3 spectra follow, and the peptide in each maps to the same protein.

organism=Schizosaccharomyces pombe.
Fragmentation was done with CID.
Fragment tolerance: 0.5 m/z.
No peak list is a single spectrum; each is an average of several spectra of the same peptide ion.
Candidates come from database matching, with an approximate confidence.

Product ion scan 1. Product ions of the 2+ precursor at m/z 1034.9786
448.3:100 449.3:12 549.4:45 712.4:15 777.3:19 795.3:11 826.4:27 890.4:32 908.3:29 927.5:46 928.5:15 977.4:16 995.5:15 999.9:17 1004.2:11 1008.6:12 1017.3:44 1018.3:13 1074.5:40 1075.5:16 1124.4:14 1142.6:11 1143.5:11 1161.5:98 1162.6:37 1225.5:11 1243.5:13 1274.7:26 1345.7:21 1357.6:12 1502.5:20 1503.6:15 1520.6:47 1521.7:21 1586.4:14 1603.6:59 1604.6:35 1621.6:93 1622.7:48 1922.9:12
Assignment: SAYGESEALSFTNYTPGFK [99%]
Fragment matches: [(448.3, "y4"), (449.3, "y4 M+1"), (549.4, "y5"), (712.4, "y6"), (777.3, "b8-H2O"), (795.3, "b8"), (826.4, "y7"), (890.4, "b9-H2O"), (908.3, "b9"), (927.5, "y8"), (928.5, "y8 M+1"), (977.4, "b10-H2O"), (995.5, "b10"), (1074.5, "y9"), (1075.5, "y9 M+1"), (1142.6, "b11"), (1143.5, "y10-H2O"), (1161.5, "y10"), (1162.6, "y10 M+1"), (1225.5, "b12-H2O"), (1243.5, "b12"), (1274.7, "y11"), (1345.7, "y12"), (1357.6, "b13"), (1520.6, "b14"), (1521.7, "b14 M+1"), (1621.6, "b15"), (1622.7, "b15 M+1"), (1922.9, "b18")]

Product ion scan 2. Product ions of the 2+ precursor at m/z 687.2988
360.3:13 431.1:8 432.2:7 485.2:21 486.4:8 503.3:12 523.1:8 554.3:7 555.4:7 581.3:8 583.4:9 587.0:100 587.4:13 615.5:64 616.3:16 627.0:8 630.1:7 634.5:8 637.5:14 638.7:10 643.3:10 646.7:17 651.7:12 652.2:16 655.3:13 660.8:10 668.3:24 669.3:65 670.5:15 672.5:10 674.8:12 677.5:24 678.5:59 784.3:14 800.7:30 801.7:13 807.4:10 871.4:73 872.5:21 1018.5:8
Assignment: SGGPGFSM[+15.9949]NYNAR [99%]
Fragment matches: [(360.3, "y3"), (485.2, "b6-H2O"), (486.4, "b6-H2O M+1"), (503.3, "b6"), (587.0, "y10^2+"), (615.5, "y11^2+"), (637.5, "y5"), (678.5, "precursor-H2O^2+"), (784.3, "y6"), (871.4, "y7"), (872.5, "y7 M+1"), (1018.5, "y8")]

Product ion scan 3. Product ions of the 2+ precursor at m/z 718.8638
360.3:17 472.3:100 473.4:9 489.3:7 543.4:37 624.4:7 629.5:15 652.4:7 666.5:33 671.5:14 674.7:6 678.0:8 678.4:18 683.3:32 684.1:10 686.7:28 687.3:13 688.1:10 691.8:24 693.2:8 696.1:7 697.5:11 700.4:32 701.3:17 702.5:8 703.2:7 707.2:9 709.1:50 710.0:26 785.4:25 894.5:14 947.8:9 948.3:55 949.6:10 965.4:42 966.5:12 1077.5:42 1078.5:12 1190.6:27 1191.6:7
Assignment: M[+15.9949]VIEYNQAPSLR [99%]
Fragment matches: [(360.3, "b3"), (472.3, "y4"), (473.4, "y4 M+1"), (489.3, "b4"), (543.4, "y5"), (624.4, "a5"), (652.4, "b5"), (671.5, "y6"), (785.4, "y7"), (894.5, "b7"), (948.3, "y8"), (965.4, "b8"), (966.5, "b8 M+1"), (1077.5, "y9"), (1078.5, "y9 M+1"), (1190.6, "y10"), (1191.6, "y10 M+1")]

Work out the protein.
CCR4-Not complex 3'-5'-exoribonuclease subunit Ccr4 (ccr4, O74874).

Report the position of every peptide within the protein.
SGGPGFSMNYNAR (76-88), MVIEYNQAPSLR (445-456), SAYGESEALSFTNYTPGFK (604-622).

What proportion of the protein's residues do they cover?
44 of 690 residues (6%).